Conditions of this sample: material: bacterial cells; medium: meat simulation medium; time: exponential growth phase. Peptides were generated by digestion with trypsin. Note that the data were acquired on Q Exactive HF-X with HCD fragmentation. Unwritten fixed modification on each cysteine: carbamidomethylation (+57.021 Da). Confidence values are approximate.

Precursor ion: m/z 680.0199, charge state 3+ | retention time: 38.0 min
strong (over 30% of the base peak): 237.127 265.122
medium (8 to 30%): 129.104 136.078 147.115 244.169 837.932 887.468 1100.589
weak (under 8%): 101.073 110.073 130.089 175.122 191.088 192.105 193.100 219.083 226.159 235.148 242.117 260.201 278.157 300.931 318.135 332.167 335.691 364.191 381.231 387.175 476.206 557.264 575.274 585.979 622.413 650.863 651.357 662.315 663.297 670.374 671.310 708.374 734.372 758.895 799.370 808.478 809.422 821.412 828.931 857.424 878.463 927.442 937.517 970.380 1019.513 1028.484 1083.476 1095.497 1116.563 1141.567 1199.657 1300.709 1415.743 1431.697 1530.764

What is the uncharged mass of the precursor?
2037.038 Da, where the mass equals 3 times (m/z − 1.00728).

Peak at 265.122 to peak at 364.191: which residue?
The peaks are 99.069 apart, matching valine (V) with residue mass 99.068.

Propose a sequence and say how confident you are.
* TYVGTTDTVYEADKLHPK (prob. 0.99)

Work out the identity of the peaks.
237.13 is a2, 265.12 is b2, 837.93 is y15^2, 887.47 is y16^2, 244.17 is y2, 1100.59 is y9, 129.10 is y1-H2O, 136.08 is imm. Y, 147.12 is y1, 110.07 is imm. H, 937.52 is y8, 381.23 is y3, 758.90 is y13^2, 878.46 is y16-H2O^2, 828.93 is y15-H2O^2, 622.41 is y5, 650.86 is y11^2, 808.48 is y7, 809.42 is y14^2, 130.09 is y1-NH3, 1199.66 is y10, 226.16 is y2-H2O, 708.37 is y12^2, 364.19 is b3, 1300.71 is y11, 318.14 is TTD internal, 1415.74 is y12

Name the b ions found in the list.
b2 and b3.